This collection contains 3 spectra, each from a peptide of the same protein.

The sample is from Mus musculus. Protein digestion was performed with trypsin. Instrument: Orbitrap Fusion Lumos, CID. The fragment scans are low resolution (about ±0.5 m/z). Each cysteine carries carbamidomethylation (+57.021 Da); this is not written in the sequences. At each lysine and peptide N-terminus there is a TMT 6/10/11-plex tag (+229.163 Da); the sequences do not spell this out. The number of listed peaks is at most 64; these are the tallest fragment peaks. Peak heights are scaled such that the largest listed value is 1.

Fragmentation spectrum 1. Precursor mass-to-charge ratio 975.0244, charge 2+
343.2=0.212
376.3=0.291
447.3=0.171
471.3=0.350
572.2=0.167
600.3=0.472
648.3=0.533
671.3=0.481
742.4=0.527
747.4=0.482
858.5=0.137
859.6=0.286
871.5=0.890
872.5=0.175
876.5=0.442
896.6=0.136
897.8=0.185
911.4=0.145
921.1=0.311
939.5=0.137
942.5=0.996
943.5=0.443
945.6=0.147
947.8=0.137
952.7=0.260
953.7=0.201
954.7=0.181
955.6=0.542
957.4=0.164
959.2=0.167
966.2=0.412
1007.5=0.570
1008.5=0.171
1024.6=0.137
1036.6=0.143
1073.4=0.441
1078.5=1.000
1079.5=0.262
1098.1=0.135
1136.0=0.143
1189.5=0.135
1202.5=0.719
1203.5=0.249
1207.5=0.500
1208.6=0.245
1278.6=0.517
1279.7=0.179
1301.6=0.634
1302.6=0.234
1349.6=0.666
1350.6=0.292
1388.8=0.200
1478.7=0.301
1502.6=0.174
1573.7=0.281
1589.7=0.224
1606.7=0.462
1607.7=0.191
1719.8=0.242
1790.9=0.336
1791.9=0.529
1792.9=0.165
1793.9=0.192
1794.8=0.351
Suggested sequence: LQEAAEAMEVSNAK
ID confidence: 0.99
Peak assignments: 343.2 -> b1; 376.3 -> y1; 447.3 -> y2; 471.3 -> b2; 572.2 -> a3; 600.3 -> b3; 648.3 -> y4; 671.3 -> b4; 742.4 -> b5; 747.4 -> y5; 858.5 -> y6-H2O; 871.5 -> b6; 872.5 -> b6 iso1; 876.5 -> y6; 942.5 -> b7; 943.5 -> b7 iso1; 966.2 -> precursor-H2O(2+); 1007.5 -> y7; 1008.5 -> y7 iso1; 1073.4 -> b8; 1078.5 -> y8; 1079.5 -> y8 iso1; 1189.5 -> y9-H2O; 1202.5 -> b9; 1203.5 -> b9 iso1; 1207.5 -> y9; 1208.6 -> y9 iso1; 1278.6 -> y10; 1279.7 -> y10 iso1; 1301.6 -> b10; 1302.6 -> b10 iso1; 1349.6 -> y11; 1350.6 -> y11 iso1; 1388.8 -> b11; 1478.7 -> y12; 1502.6 -> b12; 1573.7 -> b13; 1589.7 -> y13-NH3; 1606.7 -> y13; 1607.7 -> y13 iso1

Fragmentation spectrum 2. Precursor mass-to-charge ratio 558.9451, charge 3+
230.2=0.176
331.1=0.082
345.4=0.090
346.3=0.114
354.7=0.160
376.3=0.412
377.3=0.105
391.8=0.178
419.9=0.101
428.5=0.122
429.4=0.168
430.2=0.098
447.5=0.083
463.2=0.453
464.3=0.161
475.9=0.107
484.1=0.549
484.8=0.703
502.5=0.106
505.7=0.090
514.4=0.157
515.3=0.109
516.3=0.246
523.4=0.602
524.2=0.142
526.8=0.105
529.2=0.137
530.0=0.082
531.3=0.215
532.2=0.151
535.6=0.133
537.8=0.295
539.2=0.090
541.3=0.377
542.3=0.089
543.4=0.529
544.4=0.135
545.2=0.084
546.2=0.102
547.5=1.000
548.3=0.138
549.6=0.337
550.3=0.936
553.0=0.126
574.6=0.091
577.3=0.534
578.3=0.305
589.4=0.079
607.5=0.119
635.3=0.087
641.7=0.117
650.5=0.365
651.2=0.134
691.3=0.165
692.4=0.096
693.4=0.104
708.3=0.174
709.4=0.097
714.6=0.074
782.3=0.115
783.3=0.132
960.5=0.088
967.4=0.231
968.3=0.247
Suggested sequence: EFEM[+15.9949]GQMNSK
ID confidence: 0.99
Peak assignments: 331.1 -> a1; 354.7 -> y4(2+); 376.3 -> y1; 377.3 -> y1 iso1; 447.5 -> y6(2+); 463.2 -> y2; 464.3 -> y2 iso1; 484.1 -> b6(2+); 549.6 -> b7(2+); 553.0 -> precursor-H2O(3+); 577.3 -> y3; 635.3 -> b3; 650.5 -> b9(2+); 691.3 -> y4-NH3; 692.4 -> y4-NH3 iso1; 708.3 -> y4; 709.4 -> y4 iso1; 782.3 -> b4; 967.4 -> b6

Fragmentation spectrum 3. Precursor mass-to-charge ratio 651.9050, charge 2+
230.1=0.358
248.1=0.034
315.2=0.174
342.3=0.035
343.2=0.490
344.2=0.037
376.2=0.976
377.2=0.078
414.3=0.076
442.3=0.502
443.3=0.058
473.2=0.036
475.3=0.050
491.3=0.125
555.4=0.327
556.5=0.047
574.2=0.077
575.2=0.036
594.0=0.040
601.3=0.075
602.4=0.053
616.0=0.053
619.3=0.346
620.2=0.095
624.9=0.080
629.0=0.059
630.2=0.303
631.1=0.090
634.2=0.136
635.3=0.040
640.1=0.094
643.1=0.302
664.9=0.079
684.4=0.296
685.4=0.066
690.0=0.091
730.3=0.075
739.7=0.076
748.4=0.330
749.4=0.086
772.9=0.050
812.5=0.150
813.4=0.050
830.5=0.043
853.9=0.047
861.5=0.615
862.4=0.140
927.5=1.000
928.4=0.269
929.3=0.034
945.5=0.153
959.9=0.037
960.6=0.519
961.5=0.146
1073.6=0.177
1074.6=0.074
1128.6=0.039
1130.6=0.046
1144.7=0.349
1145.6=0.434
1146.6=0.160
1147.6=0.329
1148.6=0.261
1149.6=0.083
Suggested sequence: LVLEQDK
ID confidence: 0.99
Peak assignments: 315.2 -> a1; 343.2 -> b1; 376.2 -> y1; 377.2 -> y1 iso1; 414.3 -> a2; 442.3 -> b2; 443.3 -> b2 iso1; 473.2 -> y2-H2O; 491.3 -> y2; 555.4 -> b3; 556.5 -> b3 iso1; 601.3 -> y3-H2O; 619.3 -> y3; 620.2 -> y3 iso1; 643.1 -> precursor-H2O(2+); 684.4 -> b4; 685.4 -> b4 iso1; 730.3 -> y4-H2O; 748.4 -> y4; 749.4 -> y4 iso1; 812.5 -> b5; 813.4 -> b5 iso1; 861.5 -> y5; 862.4 -> y5 iso1; 927.5 -> b6; 928.4 -> b6 iso1; 960.6 -> y6; 961.5 -> y6 iso1

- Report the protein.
  Myosin, heavy chain 15 (Myh15, E9Q264).